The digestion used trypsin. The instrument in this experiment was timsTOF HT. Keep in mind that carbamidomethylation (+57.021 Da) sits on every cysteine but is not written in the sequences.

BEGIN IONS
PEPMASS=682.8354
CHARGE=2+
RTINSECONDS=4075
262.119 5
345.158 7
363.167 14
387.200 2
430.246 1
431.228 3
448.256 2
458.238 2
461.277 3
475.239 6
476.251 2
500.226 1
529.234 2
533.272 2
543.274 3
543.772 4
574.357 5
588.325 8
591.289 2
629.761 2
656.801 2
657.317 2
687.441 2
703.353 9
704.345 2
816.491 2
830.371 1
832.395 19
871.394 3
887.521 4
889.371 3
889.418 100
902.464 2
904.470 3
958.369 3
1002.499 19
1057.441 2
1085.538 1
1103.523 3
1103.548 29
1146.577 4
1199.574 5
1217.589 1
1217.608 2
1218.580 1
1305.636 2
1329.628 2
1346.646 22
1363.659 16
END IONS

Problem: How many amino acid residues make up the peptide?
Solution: Number of residues: 11.

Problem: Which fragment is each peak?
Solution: 475.239: y3; 588.325: y4; 703.353: y5; 832.395: y6; 889.418: y7; 1002.499: y8; 1103.548: y9; 1217.589: y10; 262.119: b2; 363.167: b3; 476.251: b4; 533.272: b5; 1085.538: y9-H2O; 543.274: y9-H2O^2+; 1199.574: y10-H2O; 345.158: b3-H2O; 458.238: b4-H2O; 448.256: a4; 543.772: y9-H2O^2+ M+1

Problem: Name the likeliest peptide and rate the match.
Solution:
1. FNTIGEDLNWR - 0.99